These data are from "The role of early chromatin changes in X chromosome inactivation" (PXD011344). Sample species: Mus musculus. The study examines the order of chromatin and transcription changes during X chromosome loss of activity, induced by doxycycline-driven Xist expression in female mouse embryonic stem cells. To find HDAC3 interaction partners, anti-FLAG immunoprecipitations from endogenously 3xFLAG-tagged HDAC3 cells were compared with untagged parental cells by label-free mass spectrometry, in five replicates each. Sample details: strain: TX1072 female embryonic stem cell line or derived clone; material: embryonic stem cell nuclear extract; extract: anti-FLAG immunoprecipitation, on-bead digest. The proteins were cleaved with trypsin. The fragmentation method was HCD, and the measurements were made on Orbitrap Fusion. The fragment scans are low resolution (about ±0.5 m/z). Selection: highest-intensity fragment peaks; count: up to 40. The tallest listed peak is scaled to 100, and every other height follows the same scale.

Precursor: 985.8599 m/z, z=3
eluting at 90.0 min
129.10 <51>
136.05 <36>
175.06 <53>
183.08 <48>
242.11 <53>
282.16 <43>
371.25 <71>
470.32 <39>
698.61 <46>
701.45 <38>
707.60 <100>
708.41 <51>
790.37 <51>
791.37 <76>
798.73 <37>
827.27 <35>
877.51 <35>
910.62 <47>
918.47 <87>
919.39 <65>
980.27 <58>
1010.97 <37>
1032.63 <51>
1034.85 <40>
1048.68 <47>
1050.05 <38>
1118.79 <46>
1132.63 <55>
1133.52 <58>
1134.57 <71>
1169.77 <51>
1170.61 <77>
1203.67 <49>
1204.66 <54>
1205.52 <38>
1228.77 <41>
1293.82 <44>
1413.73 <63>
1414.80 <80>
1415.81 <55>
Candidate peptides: {"LQEVIAGKAPEYLEPLATLQENMQIR with an M+1 precursor": "moderate, 75%"}
Peaks accounted for:
918.47 → y7
371.25 → b3
919.39 → y7+i
1413.73 → y12
1132.63 → y9
1204.66 → b22^2
175.06 → y1
242.11 → b2
790.37 → y6
1203.67 → y10
470.32 → b4
136.05 → immonium Y